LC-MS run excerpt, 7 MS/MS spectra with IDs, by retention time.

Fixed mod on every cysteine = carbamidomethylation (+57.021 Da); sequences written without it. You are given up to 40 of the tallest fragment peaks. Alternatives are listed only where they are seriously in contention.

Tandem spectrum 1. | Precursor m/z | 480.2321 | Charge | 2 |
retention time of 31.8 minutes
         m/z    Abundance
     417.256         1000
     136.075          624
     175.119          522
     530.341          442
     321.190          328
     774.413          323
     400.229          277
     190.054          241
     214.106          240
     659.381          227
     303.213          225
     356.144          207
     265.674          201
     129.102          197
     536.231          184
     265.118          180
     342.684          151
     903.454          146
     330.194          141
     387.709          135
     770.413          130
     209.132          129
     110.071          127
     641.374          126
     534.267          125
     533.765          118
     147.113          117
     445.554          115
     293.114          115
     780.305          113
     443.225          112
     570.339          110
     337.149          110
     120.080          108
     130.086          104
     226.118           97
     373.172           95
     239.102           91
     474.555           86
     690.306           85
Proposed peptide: [+42.0106]-M[+15.9949]EAAVAPGR
Chance of being right: 98%
Theoretical neutral mass: 958.4542 Da; Precursor error: -4.8 ppm; Species: Homo sapiens; Measured neutral mass: 958.450 Da
Ions assigned: 175.119 is y1, 190.054 is b1, 226.118 is int APG, 321.190 is y7^2, 400.229 is y4, 570.339 is y6, 641.374 is y7, 770.413 is y8

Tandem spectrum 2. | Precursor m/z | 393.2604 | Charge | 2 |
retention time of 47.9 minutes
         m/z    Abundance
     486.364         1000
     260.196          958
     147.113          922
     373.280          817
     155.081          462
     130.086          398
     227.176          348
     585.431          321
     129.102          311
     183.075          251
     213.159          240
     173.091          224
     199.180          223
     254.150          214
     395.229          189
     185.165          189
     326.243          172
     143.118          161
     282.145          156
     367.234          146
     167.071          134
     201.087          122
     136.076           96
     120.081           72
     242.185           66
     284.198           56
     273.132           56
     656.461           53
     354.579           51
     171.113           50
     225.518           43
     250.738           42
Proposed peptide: EAVLLLK
Chance of being right: 99%
Theoretical neutral mass: 784.5058 Da; Precursor error: +0.5 ppm; Species: Homo sapiens; Measured neutral mass: 784.506 Da
Ions assigned: 129.102 is y1-H2O, 130.086 is y1-NH3, 143.118 is int AV-CO, 147.113 is y1, 171.113 is int AV, 173.091 is a2, 183.075 is b2-H2O, 185.165 is int VL-CO, 199.180 is int LL-CO, 201.087 is b2, 213.159 is int VL, 227.176 is int LL, 242.185 is y2-H2O, 260.196 is y2, 282.145 is b3-H2O, 284.198 is int AVL, 326.243 is int VLL, 373.280 is y3, 395.229 is b4-H2O, 486.364 is y4, 585.431 is y5

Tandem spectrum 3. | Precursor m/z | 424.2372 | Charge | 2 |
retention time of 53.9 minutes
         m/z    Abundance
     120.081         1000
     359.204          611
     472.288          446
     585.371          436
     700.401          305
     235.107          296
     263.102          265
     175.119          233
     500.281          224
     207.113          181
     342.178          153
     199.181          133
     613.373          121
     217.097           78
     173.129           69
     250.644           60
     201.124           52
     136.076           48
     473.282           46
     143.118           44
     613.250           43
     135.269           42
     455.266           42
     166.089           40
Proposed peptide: FDILPSR
Chance of being right: 99%
Theoretical neutral mass: 846.4600 Da; Precursor error: -0.1 ppm; Species: Homo sapiens; Measured neutral mass: 846.460 Da
Ions assigned: 120.081 is imm. F, 175.119 is y1, 235.107 is a2, 263.102 is b2, 342.178 is y3-NH3, 359.204 is y3, 455.266 is y4-NH3, 472.288 is y4, 585.371 is y5, 700.401 is y6

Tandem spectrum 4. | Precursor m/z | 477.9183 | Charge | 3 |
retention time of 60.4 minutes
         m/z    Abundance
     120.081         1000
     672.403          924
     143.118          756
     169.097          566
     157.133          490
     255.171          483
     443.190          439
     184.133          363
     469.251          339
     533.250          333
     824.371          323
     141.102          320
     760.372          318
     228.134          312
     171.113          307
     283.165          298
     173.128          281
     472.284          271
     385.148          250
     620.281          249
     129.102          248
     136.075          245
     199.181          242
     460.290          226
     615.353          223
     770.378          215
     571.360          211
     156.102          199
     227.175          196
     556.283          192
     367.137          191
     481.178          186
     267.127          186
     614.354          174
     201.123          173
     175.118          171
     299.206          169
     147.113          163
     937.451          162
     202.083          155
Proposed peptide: AVGVPALGFSPM[+15.9949]NR
Chance of being right: 99%
Theoretical neutral mass: 1430.7340 Da; Precursor error: -0.7 ppm; Species: Homo sapiens; Measured neutral mass: 1430.733 Da
Ions assigned: 120.081 is imm. F, 143.118 is a2, 171.113 is b2, 175.118 is y1, 228.134 is b3, 267.127 is y4^2, 469.251 is y4-CH4SO, 533.250 is y4, 556.283 is y5-CH4SO, 620.281 is y5, 760.372 is y7-CH4SO, 824.371 is y7, 937.451 is y8

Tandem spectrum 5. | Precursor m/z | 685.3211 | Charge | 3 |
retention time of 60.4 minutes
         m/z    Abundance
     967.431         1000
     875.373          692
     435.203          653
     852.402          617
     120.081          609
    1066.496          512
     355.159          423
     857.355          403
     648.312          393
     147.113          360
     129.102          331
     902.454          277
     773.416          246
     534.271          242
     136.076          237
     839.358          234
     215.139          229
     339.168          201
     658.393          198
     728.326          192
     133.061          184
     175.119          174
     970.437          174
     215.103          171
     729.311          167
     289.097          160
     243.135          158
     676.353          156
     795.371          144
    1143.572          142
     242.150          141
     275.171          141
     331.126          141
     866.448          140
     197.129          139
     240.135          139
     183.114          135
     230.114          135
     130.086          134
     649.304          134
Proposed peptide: QTVTGGDSEIVDGFNVCQK
Chance of being right: 99%
Theoretical neutral mass: 2052.9422 Da; Precursor error: -0.4 ppm; Species: Homo sapiens; Measured neutral mass: 2052.941 Da
Ions assigned: 120.081 is imm. F, 129.102 is y1-H2O, 130.086 is y1-NH3, 147.113 is y1, 215.103 is int VD, 215.139 is int EI-CO, 230.114 is b2, 243.135 is int EI, 275.171 is y2, 289.097 is int CQ, 331.126 is int TGGD, 435.203 is y3, 534.271 is y4, 648.312 is y5, 728.326 is b8-H2O, 729.311 is b8-NH3, 852.402 is y7, 857.355 is b9-H2O, 875.373 is b9, 967.431 is y8, 970.437 is b10-H2O, 1066.496 is y9

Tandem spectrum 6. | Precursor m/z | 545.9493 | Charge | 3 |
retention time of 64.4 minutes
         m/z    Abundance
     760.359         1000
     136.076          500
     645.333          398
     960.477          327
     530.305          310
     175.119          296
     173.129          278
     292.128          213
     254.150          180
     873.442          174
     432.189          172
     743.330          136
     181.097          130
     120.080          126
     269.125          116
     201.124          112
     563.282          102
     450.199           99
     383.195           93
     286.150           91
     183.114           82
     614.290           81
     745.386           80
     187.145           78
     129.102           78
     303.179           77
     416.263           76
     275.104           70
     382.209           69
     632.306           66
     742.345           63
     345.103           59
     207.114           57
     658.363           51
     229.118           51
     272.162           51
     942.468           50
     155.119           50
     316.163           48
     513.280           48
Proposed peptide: YQGTILSIDDNLQR
Chance of being right: 99%
Theoretical neutral mass: 1634.8264 Da; Precursor error: -0.2 ppm; Species: Homo sapiens; Measured neutral mass: 1634.826 Da
Ions assigned: 136.076 is imm. Y, 173.129 is int LS-CO, 175.119 is y1, 183.114 is int LS-H2O, 201.124 is int LS, 229.118 is int ID, 254.150 is int GTI-H2O, 272.162 is int GTI, 275.104 is b2-NH3, 286.150 is y2-NH3, 292.128 is b2, 303.179 is y2, 345.103 is int DDN, 416.263 is y3, 432.189 is b4-H2O, 450.199 is b4, 513.280 is y4-NH3, 530.305 is y4, 563.282 is b5, 645.333 is y5, 658.363 is b6-H2O, 742.345 is y6-H2O, 743.330 is y6-NH3, 745.386 is b7-H2O, 760.359 is y6, 873.442 is y7, 942.468 is y8-H2O, 960.477 is y8

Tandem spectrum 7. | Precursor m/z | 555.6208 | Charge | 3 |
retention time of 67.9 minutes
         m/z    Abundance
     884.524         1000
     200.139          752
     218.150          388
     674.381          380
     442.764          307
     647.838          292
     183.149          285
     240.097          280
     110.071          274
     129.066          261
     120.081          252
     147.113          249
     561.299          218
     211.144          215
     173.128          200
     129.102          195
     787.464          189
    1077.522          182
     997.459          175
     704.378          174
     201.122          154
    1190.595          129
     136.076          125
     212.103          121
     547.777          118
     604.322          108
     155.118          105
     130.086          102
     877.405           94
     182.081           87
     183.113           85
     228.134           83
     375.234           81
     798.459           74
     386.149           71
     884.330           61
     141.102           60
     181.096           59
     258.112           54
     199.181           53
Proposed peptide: EQLSLLDRFTEDAK
Chance of being right: 90%
Theoretical neutral mass: 1663.8417 Da; Precursor error: -0.7 ppm; Species: Homo sapiens; Measured neutral mass: 1663.841 Da
Ions assigned: 120.081 is imm. F, 129.102 is y1-H2O, 130.086 is y1-NH3, 147.113 is y1, 200.139 is y2-H2O, 201.122 is y2-NH3, 218.150 is y2, 240.097 is b2-H2O, 258.112 is b2, 547.777 is y9^2, 604.322 is y10^2, 647.838 is y11^2, 704.378 is y12^2, 1077.522 is y9-NH3, 1190.595 is y10-NH3

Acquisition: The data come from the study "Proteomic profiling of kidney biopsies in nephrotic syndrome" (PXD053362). Material from Homo sapiens was analysed. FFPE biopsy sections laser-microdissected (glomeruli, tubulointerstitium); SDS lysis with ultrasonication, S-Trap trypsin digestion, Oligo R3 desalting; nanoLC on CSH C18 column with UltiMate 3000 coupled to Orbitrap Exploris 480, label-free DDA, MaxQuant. Recorded for this sample: material: laser-microdissected kidney biopsy tissue (FFPE); clinical group: idiopathic nephrotic syndrome. Digestion: trypsin. MS instrument: Orbitrap Exploris 480 | fragmentation: HCD.